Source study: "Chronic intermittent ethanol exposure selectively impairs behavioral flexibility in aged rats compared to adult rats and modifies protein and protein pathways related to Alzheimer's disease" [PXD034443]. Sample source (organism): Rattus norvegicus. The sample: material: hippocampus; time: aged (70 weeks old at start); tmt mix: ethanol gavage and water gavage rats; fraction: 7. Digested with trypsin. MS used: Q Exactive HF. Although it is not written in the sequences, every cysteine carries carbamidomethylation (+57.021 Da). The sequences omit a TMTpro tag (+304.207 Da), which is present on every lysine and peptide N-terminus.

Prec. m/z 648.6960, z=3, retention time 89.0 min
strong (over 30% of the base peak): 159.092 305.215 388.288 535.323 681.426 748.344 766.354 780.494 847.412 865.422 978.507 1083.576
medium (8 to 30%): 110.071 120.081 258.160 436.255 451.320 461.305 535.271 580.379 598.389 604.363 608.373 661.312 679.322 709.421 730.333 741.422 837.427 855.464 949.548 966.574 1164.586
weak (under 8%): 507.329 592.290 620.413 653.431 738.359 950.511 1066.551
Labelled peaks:
451.320	y1
598.389	y2
681.426	y3
780.494	y4
966.574	y5
535.271	b2
592.290	b3
679.322	b4
766.354	b5
865.422	b6
978.507	b7
1164.586	b8
580.379	y2-18
949.548	y5-17
661.312	b4-18
748.344	b5-18
847.412	b6-18
738.359	a5
837.427	a6
950.511	a7
120.081	imm. F
159.092	imm. W
305.215	tag ion
ID: DDGSSVIWVT(-18.01)FK
How sure: strong, 90%
Competing matches: nothing close
Precursor error: +0.6 ppm | Explained intensity: 71% | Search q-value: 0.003 | Source protein: Coactosin-like protein (Cotl1, B0BNA5) | Position in protein: 19-30 | Residues the ladder does not order: D1-D2